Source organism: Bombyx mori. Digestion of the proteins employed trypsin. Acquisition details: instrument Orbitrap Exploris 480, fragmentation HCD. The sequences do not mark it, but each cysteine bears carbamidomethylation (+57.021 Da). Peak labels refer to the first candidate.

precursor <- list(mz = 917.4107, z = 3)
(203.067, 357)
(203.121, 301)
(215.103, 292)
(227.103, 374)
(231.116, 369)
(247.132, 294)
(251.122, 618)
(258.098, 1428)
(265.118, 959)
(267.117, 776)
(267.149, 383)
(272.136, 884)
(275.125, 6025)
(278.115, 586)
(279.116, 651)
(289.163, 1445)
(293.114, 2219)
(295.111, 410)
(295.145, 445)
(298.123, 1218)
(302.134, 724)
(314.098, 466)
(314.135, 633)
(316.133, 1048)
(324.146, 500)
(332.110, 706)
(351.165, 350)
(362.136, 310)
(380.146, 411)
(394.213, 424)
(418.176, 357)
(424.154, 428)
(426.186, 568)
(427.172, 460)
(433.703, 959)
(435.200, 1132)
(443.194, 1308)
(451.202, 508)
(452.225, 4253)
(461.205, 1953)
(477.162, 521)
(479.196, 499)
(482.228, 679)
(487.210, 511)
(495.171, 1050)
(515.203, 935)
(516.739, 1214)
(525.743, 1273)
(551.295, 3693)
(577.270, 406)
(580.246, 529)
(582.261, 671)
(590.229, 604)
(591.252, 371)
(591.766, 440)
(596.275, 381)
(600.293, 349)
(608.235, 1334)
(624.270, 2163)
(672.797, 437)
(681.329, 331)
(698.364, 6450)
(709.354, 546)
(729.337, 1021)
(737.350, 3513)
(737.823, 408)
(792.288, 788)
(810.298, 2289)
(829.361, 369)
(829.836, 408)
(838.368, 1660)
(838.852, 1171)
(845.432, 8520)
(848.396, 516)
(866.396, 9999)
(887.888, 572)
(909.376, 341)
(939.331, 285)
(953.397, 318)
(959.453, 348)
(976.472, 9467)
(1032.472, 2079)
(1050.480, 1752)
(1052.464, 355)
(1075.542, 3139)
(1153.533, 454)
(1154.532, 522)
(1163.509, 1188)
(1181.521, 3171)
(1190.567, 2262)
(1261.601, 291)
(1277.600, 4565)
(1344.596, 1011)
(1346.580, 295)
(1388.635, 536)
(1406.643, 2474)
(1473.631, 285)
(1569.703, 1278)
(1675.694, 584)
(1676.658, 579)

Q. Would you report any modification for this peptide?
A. None to report.

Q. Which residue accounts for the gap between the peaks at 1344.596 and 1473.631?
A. Spacing 129.035 -> glutamate (E), residue mass 129.043.

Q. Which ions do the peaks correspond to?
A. 866.396 (b6) | 976.472 (y7) | 845.432 (y6) | 698.364 (y5) | 275.125 (b2) | 1277.600 (y10) | 452.225 (y3) | 551.295 (y4) | 737.350 (b5) | 1181.521 (b9) | 1075.542 (y8) | 1406.643 (y11) | 1190.567 (y9) | 293.114 (int. YE) | 624.270 (b4) | 1032.472 (b8-H2O) | 461.205 (b3) | 1050.480 (b8) | 289.163 (y2) | 608.235 (int. PSMYE) | 443.194 (b3-H2O) | 1569.703 (y12) | 525.743 (b8^2) | 298.123 (int. PSM-H2O) | 516.739 (b8-H2O^2) | 1163.509 (b9-H2O) | 435.200 (y3-NH3) | 495.171 (int. YESD) | 316.133 (int. PSM) | 1344.596 (b10) | 265.118 (int. YE-CO) | 433.703 (b6^2) | 272.136 (y2-NH3) | 267.117 (int. MY-CO) | 302.134 (int. SDV) | 332.110 (int. ESD) | 482.228 (b7^2) | 582.261 (b9-H2O^2) | 279.116 (int. MF) | 314.135 (int. EPS) | 251.122 (int. MF-CO) | 278.115 (int. YN) | 1675.694 (b13) | 887.888 (b14^2) | 426.186 (int. MFF) | 709.354 (a5) | 1388.635 (y11-H2O) | 1154.532 (a9+i) | 487.210 (int. HWY) | 324.146 (int. HW) | 479.196 (int. PSMY) | 314.098 (int. ESD-H2O) | 1153.533 (a9) | 295.145 (int. FF) | 672.797 (b10^2) | 424.154 (int. MYE) | 394.213 (int. FFV) | 380.146 (int. YES) | 295.111 (int. MY) | 267.149 (int. FF-CO) | 596.275 (a4) | 227.103 (int. EP) | 231.116 (int. VM) | 203.067 (int. SD) | 600.293 (int. HWYL) | 959.453 (y7-NH3) | 953.397 (b15^2) | 362.136 (int. YES-H2O) | 203.121 (int. VM-CO) | 247.132 (a2) | 215.103 (int. DV) | 1473.631 (b11)

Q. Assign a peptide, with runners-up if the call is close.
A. HHWYLEPSMYESDVMFFVYNR, 99%